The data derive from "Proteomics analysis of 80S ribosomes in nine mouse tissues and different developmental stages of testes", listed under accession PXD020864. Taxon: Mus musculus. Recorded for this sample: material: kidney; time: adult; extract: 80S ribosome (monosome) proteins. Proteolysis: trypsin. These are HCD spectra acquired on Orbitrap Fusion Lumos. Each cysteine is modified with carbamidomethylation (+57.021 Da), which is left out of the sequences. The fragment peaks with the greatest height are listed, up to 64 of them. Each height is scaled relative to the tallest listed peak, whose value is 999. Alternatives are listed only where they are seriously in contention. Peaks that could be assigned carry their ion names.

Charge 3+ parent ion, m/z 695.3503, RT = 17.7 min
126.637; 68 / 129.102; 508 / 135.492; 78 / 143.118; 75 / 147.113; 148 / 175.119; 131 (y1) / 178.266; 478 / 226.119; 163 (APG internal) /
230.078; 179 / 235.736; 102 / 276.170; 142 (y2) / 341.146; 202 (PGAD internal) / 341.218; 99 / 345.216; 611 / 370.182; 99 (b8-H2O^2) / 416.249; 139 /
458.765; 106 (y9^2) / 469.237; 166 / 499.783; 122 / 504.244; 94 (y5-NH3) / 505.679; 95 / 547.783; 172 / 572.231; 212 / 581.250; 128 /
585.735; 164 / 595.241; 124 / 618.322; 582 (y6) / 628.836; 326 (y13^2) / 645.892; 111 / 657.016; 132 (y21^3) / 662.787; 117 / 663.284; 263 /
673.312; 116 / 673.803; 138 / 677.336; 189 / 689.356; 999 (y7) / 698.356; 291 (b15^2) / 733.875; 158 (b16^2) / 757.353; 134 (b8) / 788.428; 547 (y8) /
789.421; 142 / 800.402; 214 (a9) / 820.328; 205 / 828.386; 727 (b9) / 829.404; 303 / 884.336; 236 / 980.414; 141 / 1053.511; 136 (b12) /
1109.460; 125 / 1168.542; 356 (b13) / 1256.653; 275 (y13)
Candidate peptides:
  DRNAAAASAPGADKVAPGTSTR (0.90)
Theoretical neutral mass: 2083.0406 Da
Precursor error: -5.5 ppm
Matched intensity: 50%
Cleavages seen: 10 of 21
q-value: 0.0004
Source protein: Large ribosomal subunit protein mL53 (Mrpl53, Q9D1H8)
Measured neutral mass: 2083.029 Da
Order taken from the database: R2-S8, P10-A12, P17-S20